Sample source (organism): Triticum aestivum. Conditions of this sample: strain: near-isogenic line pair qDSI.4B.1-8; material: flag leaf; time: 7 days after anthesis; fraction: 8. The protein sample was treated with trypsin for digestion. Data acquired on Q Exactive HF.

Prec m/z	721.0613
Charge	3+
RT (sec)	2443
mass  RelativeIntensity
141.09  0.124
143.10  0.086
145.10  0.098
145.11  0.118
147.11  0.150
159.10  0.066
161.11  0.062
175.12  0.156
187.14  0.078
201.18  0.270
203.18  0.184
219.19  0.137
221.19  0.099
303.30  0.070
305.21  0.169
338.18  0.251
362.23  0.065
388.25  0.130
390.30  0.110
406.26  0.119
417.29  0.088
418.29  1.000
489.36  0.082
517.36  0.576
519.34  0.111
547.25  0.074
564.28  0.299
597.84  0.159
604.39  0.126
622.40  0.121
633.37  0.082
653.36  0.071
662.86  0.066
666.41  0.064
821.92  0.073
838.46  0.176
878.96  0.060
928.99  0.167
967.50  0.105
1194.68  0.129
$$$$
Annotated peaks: 175.12: y1, 338.18: y2, 564.28: y4, 1194.68: y7, 597.84: y7++, 821.92: y11++, 406.26: b1, 519.34: b2, 666.41: b3, 838.46: b5, 967.50: b6, 547.25: y4-NH3, 653.36: y8-H2O++, 305.21: whole tag
Top hit: [+304.2054]-TLFGDEPTK[+304.2054]PEYR
Conf.: 99%
Other possibilities: none
Modified residues: an iTRAQ 8-plex tag on the N-terminus and an iTRAQ 8-plex tag on K9 | Formula: C84[13C]14H153N23[15N]2O29 | Precursor error: -2.6 ppm | Share of listed intensity explained: 32% | Backbone bonds with an ion: 8 of 12 | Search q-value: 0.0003